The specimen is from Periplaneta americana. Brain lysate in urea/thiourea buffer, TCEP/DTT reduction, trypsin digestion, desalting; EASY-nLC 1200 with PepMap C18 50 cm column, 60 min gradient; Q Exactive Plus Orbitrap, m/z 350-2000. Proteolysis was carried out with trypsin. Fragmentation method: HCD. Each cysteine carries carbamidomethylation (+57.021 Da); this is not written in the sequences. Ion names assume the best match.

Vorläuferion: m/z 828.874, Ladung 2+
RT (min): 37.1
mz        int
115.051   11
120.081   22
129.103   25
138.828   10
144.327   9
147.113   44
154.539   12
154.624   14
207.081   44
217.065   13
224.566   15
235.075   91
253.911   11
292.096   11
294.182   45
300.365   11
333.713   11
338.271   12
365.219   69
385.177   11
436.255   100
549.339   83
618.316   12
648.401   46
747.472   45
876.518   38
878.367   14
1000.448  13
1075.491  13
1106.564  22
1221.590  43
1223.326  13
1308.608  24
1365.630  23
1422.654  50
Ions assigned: y1 +K = 147.11, y2 +F = 294.18, y3 +A = 365.22, y4 +A = 436.26, y5 +I = 549.34, y6 +V = 648.40, y7 +V = 747.47, y8 +E = 876.52, y10 +DD = 1106.56, y11 +D = 1221.59, y12 +S = 1308.61, y13 +G = 1365.63, y14 +G = 1422.65, b2 +M(ox)S = 235.08, b3 +G = 292.10, y1-H2O = 129.10, b2-H2O = 217.07, a2 = 207.08, int. GG = 115.05, immonium F = 120.08
Candidate: M(ox)SGGSDDDEVVIAAFK - 0.99
Calculated mass: 1655.7349 Da
Bond coverage: 13 of 15
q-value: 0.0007
Order not shown by the fragments: M1-S2